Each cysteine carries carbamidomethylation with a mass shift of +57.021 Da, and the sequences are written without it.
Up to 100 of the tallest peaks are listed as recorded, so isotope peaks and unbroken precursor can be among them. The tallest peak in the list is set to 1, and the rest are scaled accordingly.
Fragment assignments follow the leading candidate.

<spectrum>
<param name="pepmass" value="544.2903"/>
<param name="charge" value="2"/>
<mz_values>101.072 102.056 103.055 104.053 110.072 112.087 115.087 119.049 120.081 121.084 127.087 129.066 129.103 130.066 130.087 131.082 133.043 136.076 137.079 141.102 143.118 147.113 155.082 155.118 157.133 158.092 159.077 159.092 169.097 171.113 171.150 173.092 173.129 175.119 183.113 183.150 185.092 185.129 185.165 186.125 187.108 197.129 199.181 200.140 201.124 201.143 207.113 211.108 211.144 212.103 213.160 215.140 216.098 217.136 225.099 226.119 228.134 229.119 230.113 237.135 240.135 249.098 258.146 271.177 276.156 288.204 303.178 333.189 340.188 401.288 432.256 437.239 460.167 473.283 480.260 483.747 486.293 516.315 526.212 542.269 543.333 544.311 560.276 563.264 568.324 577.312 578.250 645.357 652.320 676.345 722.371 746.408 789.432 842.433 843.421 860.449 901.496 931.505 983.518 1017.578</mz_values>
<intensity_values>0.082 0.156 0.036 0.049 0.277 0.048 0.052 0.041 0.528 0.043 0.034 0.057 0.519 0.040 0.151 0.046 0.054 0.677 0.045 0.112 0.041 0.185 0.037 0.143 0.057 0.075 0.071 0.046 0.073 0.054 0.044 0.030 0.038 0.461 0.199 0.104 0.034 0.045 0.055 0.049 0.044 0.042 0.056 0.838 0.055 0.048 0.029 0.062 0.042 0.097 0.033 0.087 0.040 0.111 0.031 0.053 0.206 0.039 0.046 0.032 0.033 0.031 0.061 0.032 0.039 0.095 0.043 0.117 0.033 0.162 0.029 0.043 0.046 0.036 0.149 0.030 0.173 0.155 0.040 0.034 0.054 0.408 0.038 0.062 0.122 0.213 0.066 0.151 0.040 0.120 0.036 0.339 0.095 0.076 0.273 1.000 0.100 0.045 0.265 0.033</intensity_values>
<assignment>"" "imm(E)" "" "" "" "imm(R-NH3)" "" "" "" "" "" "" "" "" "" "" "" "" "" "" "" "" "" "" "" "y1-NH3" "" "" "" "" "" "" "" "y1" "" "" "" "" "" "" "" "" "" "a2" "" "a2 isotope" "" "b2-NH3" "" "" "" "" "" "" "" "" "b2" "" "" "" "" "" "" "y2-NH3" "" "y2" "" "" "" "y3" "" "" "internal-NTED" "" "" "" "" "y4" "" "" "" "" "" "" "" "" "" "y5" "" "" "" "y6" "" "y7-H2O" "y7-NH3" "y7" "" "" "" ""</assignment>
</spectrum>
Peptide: NLNTEDIIR
Confidence: firm
Mods: none
Elemental formula: C45H78N14O17
Monoisotopic mass: 1086.5669 Da
Error: -0.8 ppm
Matched intensity: 36%
Backbone bonds with an ion: 7 of 8
From protein: Glucosidase 2 subunit beta (Tb07.29K4.250, Q57VU0)
Species: Trypanosoma brucei
Precursor neutral mass: 1086.566 Da

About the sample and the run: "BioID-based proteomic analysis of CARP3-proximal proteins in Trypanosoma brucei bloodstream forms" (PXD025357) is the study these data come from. The sample was taken from Trypanosoma brucei. BioID streptavidin enrichment; short SDS-PAGE single band, reduction, alkylation, in-gel trypsin digest; nanoLC C18 108 min gradient on Q Exactive, positive mode, top-12 data-dependent HCD. Conditions of this sample: material: cells; time: bloodstream form. Peptides were produced with trypsin as the protease. Analysis was carried out on Q Exactive. Fragment m/z values are singly charged equivalents where a charge could be assigned, and as recorded otherwise.